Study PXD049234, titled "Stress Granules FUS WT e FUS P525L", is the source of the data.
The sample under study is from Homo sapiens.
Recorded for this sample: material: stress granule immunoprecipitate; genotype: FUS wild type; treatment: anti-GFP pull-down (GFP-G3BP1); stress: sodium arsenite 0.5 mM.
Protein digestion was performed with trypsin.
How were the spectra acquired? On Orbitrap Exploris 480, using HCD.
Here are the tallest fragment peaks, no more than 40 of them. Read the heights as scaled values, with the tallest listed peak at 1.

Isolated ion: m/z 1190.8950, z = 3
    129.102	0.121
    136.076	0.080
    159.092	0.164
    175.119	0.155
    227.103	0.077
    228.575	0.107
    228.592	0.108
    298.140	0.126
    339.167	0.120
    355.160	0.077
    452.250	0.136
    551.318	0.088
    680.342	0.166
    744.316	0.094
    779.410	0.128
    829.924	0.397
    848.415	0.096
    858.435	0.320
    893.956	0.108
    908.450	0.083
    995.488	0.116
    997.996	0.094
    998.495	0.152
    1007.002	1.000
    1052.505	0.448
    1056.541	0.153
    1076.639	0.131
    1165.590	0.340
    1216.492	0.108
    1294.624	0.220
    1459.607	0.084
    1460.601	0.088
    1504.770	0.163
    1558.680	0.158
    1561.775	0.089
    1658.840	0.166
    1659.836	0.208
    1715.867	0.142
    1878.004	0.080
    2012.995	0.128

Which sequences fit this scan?
SGQDQLDSQQEGWVPEAGPGPLELGSEVSTSVMR (99%)

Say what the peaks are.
{"y1": 175.12, "y6": 680.34, "y7": 779.41, "y8": 908.45, "y9": 995.49, "y10": 1052.51, "y11": 1165.59, "y12": 1294.62, "y14": 1504.77, "y16": 1658.84, "y16^2": 829.92, "y17": 1715.87, "y17^2": 858.44, "y18^2": 893.96, "y20": 2013.00, "y20^2": 1007.00, "y21^2": 1056.54, "b7": 744.32, "b13": 1459.61, "b14": 1558.68, "y20-18^2": 998.00, "y20-17^2": 998.50, "internal PE": 227.10, "internal PEA": 298.14, "internal PEAG": 355.16, "W immonium": 159.09, "b13 M+1": 1460.60, "y16 M+1": 1659.84}

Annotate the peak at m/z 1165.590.
The peak at m/z 1165.590 is the ion y11, which here means the last 11 residues (LGSEVSTSVMR), charge 1+.

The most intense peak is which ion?
The ion y20^2 gives the peak at m/z 1007.002; it corresponds to the last 20 residues (PEAGPGPLELGSEVSTSVMR), charge 2+.

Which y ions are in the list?
y1, y6, y7, y8, y9, y10, y11, y12, y14, y16, y17, y18, y20 and y21.